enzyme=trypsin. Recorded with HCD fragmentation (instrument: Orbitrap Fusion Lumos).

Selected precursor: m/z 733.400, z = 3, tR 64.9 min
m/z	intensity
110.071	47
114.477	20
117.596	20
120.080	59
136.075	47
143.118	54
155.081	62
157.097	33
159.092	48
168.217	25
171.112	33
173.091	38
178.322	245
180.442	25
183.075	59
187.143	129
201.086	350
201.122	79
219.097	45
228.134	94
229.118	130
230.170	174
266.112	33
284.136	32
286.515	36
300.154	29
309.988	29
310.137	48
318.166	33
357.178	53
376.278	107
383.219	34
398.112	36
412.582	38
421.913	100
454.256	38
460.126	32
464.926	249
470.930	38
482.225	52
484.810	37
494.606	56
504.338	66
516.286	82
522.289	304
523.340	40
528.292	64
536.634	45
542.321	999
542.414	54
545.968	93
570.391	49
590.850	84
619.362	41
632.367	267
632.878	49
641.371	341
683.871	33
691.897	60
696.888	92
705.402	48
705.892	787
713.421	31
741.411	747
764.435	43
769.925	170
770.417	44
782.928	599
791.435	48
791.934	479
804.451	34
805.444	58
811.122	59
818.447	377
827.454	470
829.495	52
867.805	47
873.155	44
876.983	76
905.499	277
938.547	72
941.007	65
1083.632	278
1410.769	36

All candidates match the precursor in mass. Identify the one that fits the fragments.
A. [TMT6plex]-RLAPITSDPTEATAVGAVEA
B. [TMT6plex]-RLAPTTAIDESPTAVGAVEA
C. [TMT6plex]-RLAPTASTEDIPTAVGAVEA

[TMT6plex]-RLAPITSDPTEATAVGAVEA, choice A. b and y ions matched in the spectrum: 15 for A, 9 for B and 9 for C.

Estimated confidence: 0.99
Identified fragments: 219.097 [y2] | 318.166 [y3] | 570.391 [b3] | 484.810 [b7++] | 1083.632 [b8] | 542.321 [b8++] | 590.850 [b9++] | 641.371 [b10++] | 1410.769 [b11] | 705.892 [b11++] | 741.411 [b12++] | 791.934 [b13++] | 827.454 [b14++] | 876.983 [b15++] | 905.499 [b16++] | 201.086 [y2-H2O] | 300.154 [y3-H2O] | 632.367 [b10-H2O++] | 696.888 [b11-H2O++] | 782.928 [b13-H2O++] | 818.447 [b14-H2O++] | 143.118 [internal AV-CO] | 155.081 [internal AT-H2O] | 157.097 [internal VG] | 171.112 [internal AV] | 173.091 [internal AT] | 201.122 [internal VE-CO] | 228.134 [internal AVG] | 229.118 [internal VE] | 357.178 [internal GAVE] | 230.170 [whole tag]